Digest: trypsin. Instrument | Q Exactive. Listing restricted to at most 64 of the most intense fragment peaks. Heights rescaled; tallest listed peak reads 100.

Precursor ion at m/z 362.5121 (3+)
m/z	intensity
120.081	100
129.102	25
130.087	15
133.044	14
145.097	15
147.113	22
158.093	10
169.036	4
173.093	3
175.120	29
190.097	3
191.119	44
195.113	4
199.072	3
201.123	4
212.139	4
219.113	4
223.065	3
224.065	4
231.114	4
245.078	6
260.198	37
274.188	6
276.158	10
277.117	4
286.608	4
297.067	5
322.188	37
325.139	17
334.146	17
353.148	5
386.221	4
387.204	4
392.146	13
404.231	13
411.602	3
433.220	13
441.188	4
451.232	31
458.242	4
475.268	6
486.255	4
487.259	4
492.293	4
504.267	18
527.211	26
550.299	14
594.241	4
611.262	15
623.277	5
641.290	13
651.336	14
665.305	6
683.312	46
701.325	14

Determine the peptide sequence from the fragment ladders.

The neutral mass of the precursor (m/z 362.5121, 3+) is 1084.514 Da.

y series, reading in from the C-terminus, initial value water plus a proton (19.018):
y1 175.120: +156.102 = R
y2 322.188: +147.068 = F
y3 451.232: +129.044 = E
y4 611.262: +160.030 = C(+57.02)
From the last y ion to the whole peptide (MH+): 474.26 = an unresolved gap

Beginning at a proton (1.007), read the b ions from the N-terminus:
b 404.231: +403.224 = an unresolved gap
b 475.268: +71.037 = A

Partial sequence: (403.224 Da)AC[Carbamidomethyl]EFR.

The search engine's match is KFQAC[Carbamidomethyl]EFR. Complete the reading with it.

KFQ accounts for the 403.224 gap (calc. 403.222).
Its calculated mass is 1084.512 Da, and the precursor gives 1084.514.

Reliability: 0.99
Ion assignments:
120.081,Imm-F
322.188,y2
451.232,y3
175.120,y1
611.262,y4
133.044,Imm-C(cam)
404.231,b3
433.220,y3-H2O
158.093,y1-NH3
475.268,b4
594.241,y4-NH3
386.221,b3-H2O
387.204,b3-NH3
458.242,b4-NH3